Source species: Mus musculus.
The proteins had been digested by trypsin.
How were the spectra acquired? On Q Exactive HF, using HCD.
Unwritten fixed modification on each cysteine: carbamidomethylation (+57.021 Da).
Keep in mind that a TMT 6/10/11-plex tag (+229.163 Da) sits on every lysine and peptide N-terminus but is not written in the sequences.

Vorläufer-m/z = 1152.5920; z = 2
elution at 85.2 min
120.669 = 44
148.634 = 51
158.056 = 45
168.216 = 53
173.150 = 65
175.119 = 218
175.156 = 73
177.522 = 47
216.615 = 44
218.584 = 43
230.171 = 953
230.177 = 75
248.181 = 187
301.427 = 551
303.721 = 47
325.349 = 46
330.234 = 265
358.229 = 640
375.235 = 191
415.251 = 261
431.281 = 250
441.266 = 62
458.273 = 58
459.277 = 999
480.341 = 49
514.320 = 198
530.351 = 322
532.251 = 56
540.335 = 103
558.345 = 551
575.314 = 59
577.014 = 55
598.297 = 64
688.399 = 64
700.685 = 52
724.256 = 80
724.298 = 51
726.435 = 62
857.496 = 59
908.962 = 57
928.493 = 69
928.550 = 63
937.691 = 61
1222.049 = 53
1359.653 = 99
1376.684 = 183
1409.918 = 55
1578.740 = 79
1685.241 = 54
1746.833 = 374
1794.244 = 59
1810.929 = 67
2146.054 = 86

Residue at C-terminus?
R (arginine).

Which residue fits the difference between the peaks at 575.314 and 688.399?
The gap comes to 113.085. The residue that fits is leucine or isoleucine (L/I), residue mass 113.084.

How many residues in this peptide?
It has 19 residues.

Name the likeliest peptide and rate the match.
1. QTVPASDQEMNSVLAELSR - near certain, 99%

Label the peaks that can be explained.
y1: 175.119
intact tag: 230.171
a1: 330.234
b1: 358.229
y3: 375.235
a2: 431.281
b2-H2O: 441.266
b2: 459.277
a3: 530.351
b3-H2O: 540.335
b3: 558.345
y5: 575.314
y6: 688.399
b5: 726.435
b7: 928.493
y12-NH3: 1359.653
y12: 1376.684
y14: 1578.740
y16: 1746.833